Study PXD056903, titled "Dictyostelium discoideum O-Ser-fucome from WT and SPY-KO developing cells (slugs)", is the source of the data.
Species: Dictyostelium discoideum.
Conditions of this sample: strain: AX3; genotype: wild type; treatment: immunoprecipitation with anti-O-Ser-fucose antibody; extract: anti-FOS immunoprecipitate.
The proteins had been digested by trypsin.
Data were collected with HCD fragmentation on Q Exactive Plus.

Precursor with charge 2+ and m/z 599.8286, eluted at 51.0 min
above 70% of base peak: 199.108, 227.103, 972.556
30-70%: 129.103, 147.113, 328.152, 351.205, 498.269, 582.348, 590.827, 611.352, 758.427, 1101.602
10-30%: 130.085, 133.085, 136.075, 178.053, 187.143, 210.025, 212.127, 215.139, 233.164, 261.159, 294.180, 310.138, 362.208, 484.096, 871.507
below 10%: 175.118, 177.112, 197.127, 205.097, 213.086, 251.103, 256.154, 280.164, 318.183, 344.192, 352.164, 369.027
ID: PETIFLFGFK (confidence 99%)
Modified residues: none
Chemical formula: C61H87N11O14
Calculated mass: 1197.6434 Da
Mass error: -0.6 ppm
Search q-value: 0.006
Source protein: Small ribosomal subunit protein eS24 (rps24, Q75K27)
Protein's organism: Dictyostelium discoideum
Termini: one end was not made by the enzyme
Annotated peaks:
y1 147.113
y2 294.180
y3 351.205
y4 498.269
y5 611.352
y6 758.427
y7 871.507
y8 972.556
y9 1101.602
b2 227.103
b3 328.152
y1-H2O 129.103
y1-NH3 130.085
b3-H2O 310.138
a2 199.108
prec-H2O²⁺ 590.827
internal-TI-CO 187.143
internal-TI-H2O 197.127
internal-FG 205.097
internal-TI 215.139
internal-IF-CO 233.164
internal-IF 261.159
internal-LFG 318.183
internal-FGF 352.164
internal-TIF 362.208